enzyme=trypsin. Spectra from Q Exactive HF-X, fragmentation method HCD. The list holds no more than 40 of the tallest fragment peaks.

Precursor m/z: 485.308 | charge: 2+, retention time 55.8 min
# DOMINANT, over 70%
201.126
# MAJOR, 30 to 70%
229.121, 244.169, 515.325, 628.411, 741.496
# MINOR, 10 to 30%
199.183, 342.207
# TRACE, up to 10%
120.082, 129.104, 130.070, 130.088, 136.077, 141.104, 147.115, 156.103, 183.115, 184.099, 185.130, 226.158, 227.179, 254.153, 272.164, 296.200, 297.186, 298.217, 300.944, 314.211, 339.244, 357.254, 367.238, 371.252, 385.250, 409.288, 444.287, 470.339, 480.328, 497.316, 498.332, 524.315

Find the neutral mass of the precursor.
Neutral mass: 968.601 Da; formula: (m/z − 1.00728) × 2.

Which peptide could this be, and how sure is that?
DLLLASLPK (confidence 99%)

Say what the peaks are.
129.10 (y1-H2O), 130.09 (y1-NH3), 147.12 (y1), 185.13 (LA internal), 199.18 (LL-CO internal), 201.13 (a2), 226.16 (y2-H2O), 227.18 (LL internal), 229.12 (b2), 244.17 (y2), 254.15 (LAS-H2O internal), 272.16 (LAS internal), 298.22 (LLA internal), 314.21 (a3), 339.24 (y3-H2O), 342.21 (b3), 357.25 (y3), 371.25 (y7++), 385.25 (LLAS internal), 444.29 (y4), 497.32 (y5-H2O), 515.33 (y5), 628.41 (y6), 741.50 (y7)

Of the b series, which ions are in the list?
b2 and b3.

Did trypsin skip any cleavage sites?
The peptide contains none.

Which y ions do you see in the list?
y1, y2, y3, y4, y5, y6 and y7.

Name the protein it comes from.
Methionyl-tRNA formyltransferase (fmt, A0AB35FYJ5, Leuconostoc gelidum), residues 177 to 185.